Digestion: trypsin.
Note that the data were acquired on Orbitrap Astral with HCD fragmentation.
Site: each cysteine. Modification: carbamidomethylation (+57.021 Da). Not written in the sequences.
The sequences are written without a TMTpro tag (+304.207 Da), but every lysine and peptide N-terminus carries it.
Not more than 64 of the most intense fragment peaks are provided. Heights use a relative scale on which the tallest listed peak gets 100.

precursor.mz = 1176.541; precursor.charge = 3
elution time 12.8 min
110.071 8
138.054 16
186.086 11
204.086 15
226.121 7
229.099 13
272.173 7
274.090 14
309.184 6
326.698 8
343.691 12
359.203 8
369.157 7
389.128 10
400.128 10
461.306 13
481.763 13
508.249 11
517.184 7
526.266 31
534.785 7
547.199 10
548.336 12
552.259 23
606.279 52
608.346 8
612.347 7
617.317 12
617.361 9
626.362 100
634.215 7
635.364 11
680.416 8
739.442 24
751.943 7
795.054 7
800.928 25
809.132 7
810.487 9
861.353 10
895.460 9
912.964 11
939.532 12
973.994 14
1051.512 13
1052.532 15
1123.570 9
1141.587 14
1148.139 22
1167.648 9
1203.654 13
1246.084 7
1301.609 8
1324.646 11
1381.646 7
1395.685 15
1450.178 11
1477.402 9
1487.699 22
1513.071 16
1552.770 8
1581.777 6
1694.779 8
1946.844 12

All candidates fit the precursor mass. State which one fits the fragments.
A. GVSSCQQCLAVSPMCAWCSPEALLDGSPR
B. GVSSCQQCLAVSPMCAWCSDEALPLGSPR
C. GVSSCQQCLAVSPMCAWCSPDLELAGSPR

GVSSCQQCLAVSPMCAWCSDEALPLGSPR, choice B.

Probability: 99%
Ions assigned: 272.17 (y(2)), 359.20 (y(3)), 461.31 (b(2)), 548.34 (b(3)), 608.35 (y(6)-18), 617.36 (b(4)-18), 626.36 (y(6)), 635.36 (b(4)), 739.44 (y(7)), 810.49 (y(8)), 939.53 (y(9)), 1051.51 (b(7)), 1123.57 (y(11)-18), 1141.59 (y(11)), 1301.61 (y(12)), 1324.65 (b(9)), 1395.69 (b(10)), 1487.70 (y(13)), 1581.78 (b(12)), 1946.84 (y(17))